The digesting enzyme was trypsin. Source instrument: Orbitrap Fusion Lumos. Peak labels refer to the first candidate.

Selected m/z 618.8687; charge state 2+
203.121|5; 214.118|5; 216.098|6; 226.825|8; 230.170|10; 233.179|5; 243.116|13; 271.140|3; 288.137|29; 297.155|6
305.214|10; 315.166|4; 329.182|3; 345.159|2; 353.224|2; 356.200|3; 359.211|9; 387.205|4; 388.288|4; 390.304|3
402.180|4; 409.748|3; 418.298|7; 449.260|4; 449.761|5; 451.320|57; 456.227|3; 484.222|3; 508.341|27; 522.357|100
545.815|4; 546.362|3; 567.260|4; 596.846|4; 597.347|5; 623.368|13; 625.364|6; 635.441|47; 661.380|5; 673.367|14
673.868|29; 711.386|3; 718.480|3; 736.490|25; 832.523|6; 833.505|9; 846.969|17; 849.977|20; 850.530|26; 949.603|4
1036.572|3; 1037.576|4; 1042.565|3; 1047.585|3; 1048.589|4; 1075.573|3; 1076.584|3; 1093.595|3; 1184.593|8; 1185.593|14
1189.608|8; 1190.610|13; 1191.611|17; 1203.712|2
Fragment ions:
- 451.320: y1
- 522.357: y2
- 635.441: y3
- 736.490: y4
- 850.530: y5
- 949.603: y6
- 288.137: b3
- 387.205: b4
- 718.480: y4-H2O
- 832.523: y5-H2O
- 833.505: y5-NH3
- 484.222: b5-NH3
- 359.211: a4
- 214.118: internal-VN
- 216.098: internal-NT
- 297.155: internal-VNT-H2O
- 315.166: internal-VNT
- 329.182: internal-NTL
- 345.159: internal-MVN
- 402.180: internal-GMVN
- 305.214: tag ion
Best hit: VGMVNTLAK(+304.21)
Reliability: 99%
PTMs: a TMTpro tag on K9 | Mass error: -0.3 ppm | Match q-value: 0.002 | Source protein: Major outer membrane protein (Bd0427, Q6MQN4) | Protein positions: 234-242 | Protein's organism: Bdellovibrio bacteriovorus